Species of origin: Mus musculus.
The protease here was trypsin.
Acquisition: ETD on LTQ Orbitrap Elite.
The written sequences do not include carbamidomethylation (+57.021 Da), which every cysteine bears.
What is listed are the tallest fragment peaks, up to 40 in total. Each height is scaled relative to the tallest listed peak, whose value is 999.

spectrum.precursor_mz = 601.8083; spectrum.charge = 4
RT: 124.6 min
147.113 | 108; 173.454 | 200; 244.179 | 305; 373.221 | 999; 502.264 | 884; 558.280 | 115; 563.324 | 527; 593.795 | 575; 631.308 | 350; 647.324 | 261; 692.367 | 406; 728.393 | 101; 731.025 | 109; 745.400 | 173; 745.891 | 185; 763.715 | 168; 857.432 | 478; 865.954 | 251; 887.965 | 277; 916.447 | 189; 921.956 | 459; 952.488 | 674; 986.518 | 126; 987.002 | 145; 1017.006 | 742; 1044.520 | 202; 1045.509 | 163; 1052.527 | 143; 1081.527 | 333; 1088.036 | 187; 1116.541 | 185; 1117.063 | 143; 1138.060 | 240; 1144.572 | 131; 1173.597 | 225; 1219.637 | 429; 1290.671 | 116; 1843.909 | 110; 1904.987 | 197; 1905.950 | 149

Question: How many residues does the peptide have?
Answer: Its length is 20 residues.

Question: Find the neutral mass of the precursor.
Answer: The expression (m/z − 1.00728) × 4 evaluates to 2403.204 Da.

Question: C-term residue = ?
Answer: K = lysine.

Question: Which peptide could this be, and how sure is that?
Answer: {"TLSMIEEEIRAAQEREEELK": "99%"}

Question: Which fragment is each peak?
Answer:
y1	147.11
y5	647.32
z2	244.18
z3	373.22
z4	502.26
z5	631.31
z7	916.45
z8	1044.52
z9^2+	558.28
z10^2+	593.80
z12^2+	728.39
z14^2+	857.43
z15^2+	921.96
c5	563.32
c6	692.37
c10	1219.64
c11	1290.67
c13^2+	745.40
c15^2+	887.97
c16^2+	952.49
c17^2+	1017.01
c18^2+	1081.53
c19^2+	1138.06
z15+1	1843.91

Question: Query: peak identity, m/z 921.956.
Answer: The peak at m/z 921.956 is z15^2+: the last 15 residues (EEEIRAAQEREEELK), charge 2+.

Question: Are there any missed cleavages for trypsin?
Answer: 2, after R10 and R15.

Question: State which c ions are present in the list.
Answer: c5, c6, c10, c11, c13, c15, c16, c17, c18 and c19.